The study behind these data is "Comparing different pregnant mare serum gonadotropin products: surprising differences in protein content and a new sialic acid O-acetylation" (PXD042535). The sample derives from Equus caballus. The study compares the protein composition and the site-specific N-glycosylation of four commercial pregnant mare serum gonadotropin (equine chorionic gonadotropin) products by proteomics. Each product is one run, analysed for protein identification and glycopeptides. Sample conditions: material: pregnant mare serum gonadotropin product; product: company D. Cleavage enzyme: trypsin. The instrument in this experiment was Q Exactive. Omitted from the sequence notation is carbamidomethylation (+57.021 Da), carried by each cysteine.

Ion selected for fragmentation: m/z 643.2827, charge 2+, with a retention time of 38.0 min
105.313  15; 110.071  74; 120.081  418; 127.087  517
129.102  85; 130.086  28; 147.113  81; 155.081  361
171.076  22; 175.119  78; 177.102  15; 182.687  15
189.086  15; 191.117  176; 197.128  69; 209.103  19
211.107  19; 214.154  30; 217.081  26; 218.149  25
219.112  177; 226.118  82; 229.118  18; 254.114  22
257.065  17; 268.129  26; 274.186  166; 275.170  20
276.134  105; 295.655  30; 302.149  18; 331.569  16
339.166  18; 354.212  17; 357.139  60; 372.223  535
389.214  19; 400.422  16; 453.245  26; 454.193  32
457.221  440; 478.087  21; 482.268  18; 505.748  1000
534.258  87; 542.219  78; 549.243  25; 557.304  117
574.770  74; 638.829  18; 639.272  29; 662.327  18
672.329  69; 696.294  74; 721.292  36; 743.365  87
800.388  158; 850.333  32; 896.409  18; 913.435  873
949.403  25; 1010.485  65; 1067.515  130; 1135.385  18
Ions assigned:
- y1+ +R, 175.119
- y2+ +V, 274.186
- y3+ +D, 389.214
- y4+ +C, 549.243
- y6+ +GD, 721.292
- y7+ +E, 850.333
- y8+ +V, 949.403
- imm H, 110.071
Ranked matches:
- QHAVEGDCDVR 0.65